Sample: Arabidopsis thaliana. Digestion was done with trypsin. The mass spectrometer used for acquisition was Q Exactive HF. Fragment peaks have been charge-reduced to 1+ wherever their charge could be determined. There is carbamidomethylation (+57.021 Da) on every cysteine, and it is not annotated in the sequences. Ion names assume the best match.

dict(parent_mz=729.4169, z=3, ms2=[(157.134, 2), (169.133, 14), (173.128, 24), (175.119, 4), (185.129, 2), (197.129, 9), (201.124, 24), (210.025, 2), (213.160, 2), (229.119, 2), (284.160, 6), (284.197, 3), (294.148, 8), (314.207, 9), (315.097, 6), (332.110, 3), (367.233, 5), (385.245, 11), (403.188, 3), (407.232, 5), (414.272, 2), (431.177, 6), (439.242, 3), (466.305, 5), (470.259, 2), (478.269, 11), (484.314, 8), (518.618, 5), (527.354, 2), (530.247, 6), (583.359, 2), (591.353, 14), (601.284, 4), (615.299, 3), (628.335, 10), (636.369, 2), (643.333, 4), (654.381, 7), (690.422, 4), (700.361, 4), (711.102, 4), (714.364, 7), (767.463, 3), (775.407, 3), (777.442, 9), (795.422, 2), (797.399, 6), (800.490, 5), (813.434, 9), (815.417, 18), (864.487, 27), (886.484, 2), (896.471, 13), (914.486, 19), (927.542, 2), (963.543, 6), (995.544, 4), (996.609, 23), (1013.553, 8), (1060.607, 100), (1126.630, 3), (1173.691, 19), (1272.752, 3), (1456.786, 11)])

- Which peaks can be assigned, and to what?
  157.13 LA-CO internal, 169.13 PV-CO internal, 173.13 a2, 185.13 LA internal, 197.13 PV internal, 201.12 b2, 213.16 VL internal, 284.16 PVS internal, 284.20 VLA internal, 294.15 y2, 314.21 b3, 332.11 TDD internal, 367.23 b4-H2O, 385.25 b4, 407.23 y3, 414.27 y4-CH4SO, 431.18 VTDD internal, 466.31 b5-H2O, 470.26 PVSSV internal, 478.27 y4, 484.31 b5, 527.35 y5-CH4SO, 591.35 y5, 690.42 y6, 797.40 b8-H2O, 800.49 y8-CH4SO, 815.42 b8, 864.49 y8, 886.48 a9, 896.47 b9-H2O, 914.49 b9, 995.54 b10-H2O, 996.61 y10-CH4SO, 1013.55 b10, 1060.61 y10, 1126.63 b11, 1173.69 y11, 1272.75 y12

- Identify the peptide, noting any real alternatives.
  TVLAVTDDVVLPVSSVLAIM[Oxidation]K
Confidence: 0.99

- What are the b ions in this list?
  b2, b3, b4, b5, b8, b9, b10 and b11.

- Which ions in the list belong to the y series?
  y2, y3, y4, y5, y6, y8, y10, y11 and y12.